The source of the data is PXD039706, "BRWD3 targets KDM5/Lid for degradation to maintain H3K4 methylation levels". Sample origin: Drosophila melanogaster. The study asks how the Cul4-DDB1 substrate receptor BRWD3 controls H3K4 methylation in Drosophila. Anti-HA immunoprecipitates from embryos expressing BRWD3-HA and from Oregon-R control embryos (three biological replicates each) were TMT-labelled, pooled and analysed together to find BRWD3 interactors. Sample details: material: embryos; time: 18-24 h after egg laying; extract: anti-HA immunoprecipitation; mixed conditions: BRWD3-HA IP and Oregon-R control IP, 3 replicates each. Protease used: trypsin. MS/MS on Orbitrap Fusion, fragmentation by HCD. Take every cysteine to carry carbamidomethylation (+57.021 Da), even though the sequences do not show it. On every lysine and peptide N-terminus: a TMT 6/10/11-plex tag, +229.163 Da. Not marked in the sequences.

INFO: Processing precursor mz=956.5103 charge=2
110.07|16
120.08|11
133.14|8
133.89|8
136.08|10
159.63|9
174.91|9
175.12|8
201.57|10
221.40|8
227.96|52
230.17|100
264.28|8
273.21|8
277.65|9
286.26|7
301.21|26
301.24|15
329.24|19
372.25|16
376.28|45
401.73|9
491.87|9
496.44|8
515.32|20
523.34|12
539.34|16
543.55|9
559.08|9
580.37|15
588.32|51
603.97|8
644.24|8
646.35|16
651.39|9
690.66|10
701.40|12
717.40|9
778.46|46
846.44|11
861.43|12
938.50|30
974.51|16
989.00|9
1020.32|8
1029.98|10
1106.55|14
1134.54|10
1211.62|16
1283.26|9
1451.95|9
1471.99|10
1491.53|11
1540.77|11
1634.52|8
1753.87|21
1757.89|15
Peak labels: 120.08 immonium F; 230.17 tag ion; 273.21 a1; 301.21 b1; 372.25 b2; 376.28 y1; 523.34 y2; 580.37 y3; 588.32 b4; 701.40 b5; 778.46 y5; 861.43 b6; 938.50 y6; 974.51 b7; 1106.55 a8; 1134.54 b8; 1211.62 y8; 1540.77 y11
Best match: AATDLCICPTGFK 99%
Modified residues: only the fixed ones
Calculated mass: 1911.0000 Da
Error: +3.2 ppm
Explained intensity: 50%
From protein: Protein cueball (cue, Q95RU0)
Precursor neutral mass: 1911.006 Da
Residues whose order the peaks leave open: T3-D4, P9-T10